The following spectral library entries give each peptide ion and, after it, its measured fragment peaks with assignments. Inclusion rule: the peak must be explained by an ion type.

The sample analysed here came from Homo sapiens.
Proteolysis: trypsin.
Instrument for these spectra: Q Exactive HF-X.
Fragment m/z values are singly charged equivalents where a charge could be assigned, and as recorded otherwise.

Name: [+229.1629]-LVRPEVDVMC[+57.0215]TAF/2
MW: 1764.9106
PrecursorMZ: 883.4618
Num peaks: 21
104.053 5 imm M
120.081 12 imm F
133.043 9 imm C(cam)
166.086 10 y1
230.170 44 intact tag
237.123 5 y2
343.254 5 b1
441.198 4 PEVD internal
442.322 3 b2
581.398 5 b3-NH3
598.424 3 b3
824.519 10 b5
923.587 4 b6
1020.596 3 b7-H2O
1021.588 6 b7-NH3
1038.615 100 b7
1109.687 3 a8
1137.683 30 b8
1240.728 10 a9
1268.724 27 b9
1511.792 13 b11-H2O
Estimated probability: 0.99

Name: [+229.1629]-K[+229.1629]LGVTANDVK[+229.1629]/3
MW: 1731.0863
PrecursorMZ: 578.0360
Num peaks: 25
230.170 100 intact tag
376.276 62 y1
475.344 41 y2
559.433 15 a1
571.869 6 b7++
572.033 5 p-H2O+++
587.428 18 b1
590.370 12 y3
672.517 12 a2
700.513 9 b2
704.414 16 y4
757.534 48 b3
775.451 11 y5
828.607 46 a4
856.602 29 b4
876.500 14 y6
929.654 11 a5
939.640 4 b5-H2O
957.650 28 b5
1000.692 6 a6
1028.687 10 b6
1032.588 5 y8
1145.671 4 y9
1257.757 62 b8
1356.828 5 b9
Estimated probability: 0.99

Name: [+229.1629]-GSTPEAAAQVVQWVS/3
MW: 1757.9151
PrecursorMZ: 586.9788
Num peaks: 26
101.071 13 imm Q
102.055 4 imm E
106.050 5 y1
159.092 56 imm W
200.103 14 AQ internal
200.139 7 QV-CO internal
205.118 6 y2
227.103 7 PE internal
228.134 14 QV internal
230.170 39 intact tag
271.140 4 AAQ internal
298.140 12 PEA internal
327.203 10 QVV internal
374.223 5 b2
414.213 6 VQW internal
457.262 5 b3-H2O
475.272 35 b3
544.329 5 a4
572.324 8 b4
673.372 4 a5
701.367 59 b5
772.404 94 b6
843.441 100 b7
914.478 52 b8
1042.537 16 b9
1141.604 10 b10
Estimated probability: 0.99

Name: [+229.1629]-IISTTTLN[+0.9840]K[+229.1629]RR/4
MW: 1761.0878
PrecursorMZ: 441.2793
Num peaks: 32
112.087 11 imm R-NH3
158.092 7 y1-NH3
175.119 83 y1
230.164 14 y3+++
230.170 57 intact tag
315.259 30 a1
343.254 100 b1
393.741 20 y4-NH3++
456.338 68 b2
500.316 6 y6-H2O++
525.360 33 b3-H2O
543.370 39 b3
550.841 7 y7-H2O++
626.408 16 b4-H2O
644.418 14 b4
671.451 24 y3-NH3
688.478 44 y3
727.453 9 b5-H2O
803.505 66 y4
828.504 6 b6-H2O
899.560 13 y5-NH3
916.589 19 y5
1000.610 17 y6-NH3
1017.636 36 y6
1101.661 23 y7-NH3
1118.684 33 y7
1202.707 11 y8-NH3
1219.734 13 y8
1289.741 10 y9-NH3
1306.764 15 y9
1402.827 7 y10-NH3
1419.848 8 y10
Estimated probability: 0.99

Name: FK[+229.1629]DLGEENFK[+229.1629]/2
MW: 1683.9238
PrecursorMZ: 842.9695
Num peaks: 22
230.170 36 intact tag
376.275 16 y1
505.333 4 b2
523.345 8 y2
620.361 19 b3
637.389 5 y3
733.448 3 b4
766.431 5 y4
790.467 2 b5
895.470 2 y5
919.510 5 b6
952.493 6 y6
1020.554 2 a7
1048.553 5 b7
1065.578 11 y7
1162.597 6 b8
1163.585 2 y8-NH3
1180.604 7 y8
1281.664 2 a9
1309.664 3 b9
1537.865 4 y9
1684.930 100 p
Estimated probability: 0.99